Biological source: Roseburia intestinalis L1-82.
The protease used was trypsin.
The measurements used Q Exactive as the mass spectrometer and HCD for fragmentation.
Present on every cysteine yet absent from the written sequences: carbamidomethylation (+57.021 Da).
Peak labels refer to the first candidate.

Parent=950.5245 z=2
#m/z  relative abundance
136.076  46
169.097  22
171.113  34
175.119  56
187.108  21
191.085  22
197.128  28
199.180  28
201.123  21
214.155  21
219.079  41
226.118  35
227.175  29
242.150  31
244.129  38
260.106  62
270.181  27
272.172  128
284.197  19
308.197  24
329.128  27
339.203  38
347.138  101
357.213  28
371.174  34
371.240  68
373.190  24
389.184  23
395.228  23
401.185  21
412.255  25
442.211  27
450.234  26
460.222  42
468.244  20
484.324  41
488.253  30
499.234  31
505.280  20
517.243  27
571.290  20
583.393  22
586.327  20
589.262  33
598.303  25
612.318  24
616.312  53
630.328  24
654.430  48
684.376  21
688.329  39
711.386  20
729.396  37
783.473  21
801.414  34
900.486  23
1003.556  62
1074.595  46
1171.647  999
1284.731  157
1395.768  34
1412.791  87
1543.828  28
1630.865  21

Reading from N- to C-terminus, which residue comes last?
Arginine (R)

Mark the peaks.
y1 +R 175.12 | y2 +P 272.17 | y3 +V 371.24 | y4 +I 484.32 | y5 +V 583.39 | y6 +A 654.43 | y7 +E 783.47 | y9 +GY 1003.56 | y10 +A 1074.60 | y11 +P 1171.65 | y11^2 586.33 | y12 +L 1284.73 | y13 +Q 1412.79 | y14 +M 1543.83 | y15 +S 1630.87 | b2 +LG 171.11 | b3 +V 270.18 | b4 +S 357.21 | b5 +M 488.25 | b6 +Q 616.31 | b7 +L 729.40 | y13-NH3 1395.77 | b4-H2O 339.20 | b6-H2O 598.30 | b7-H2O 711.39 | PA internal 169.10 | VS internal 187.11 | SM-CO internal 191.09 | VP internal 197.13 | QL-CO internal 214.16 | SM internal 219.08 | PAG internal 226.12 | QL internal 242.15 | GVS internal 244.13 | MQ internal 260.11 | AVI internal 284.20 | SMQ-H2O internal 329.13 | SMQ internal 347.14 | MQL internal 373.19 | PAGY internal 389.18 | SMQL internal 460.22 | PAGYEA internal 589.26 | immonium Y 136.08

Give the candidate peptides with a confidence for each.
LGVSMQLPAGYEAVIVPR - 99%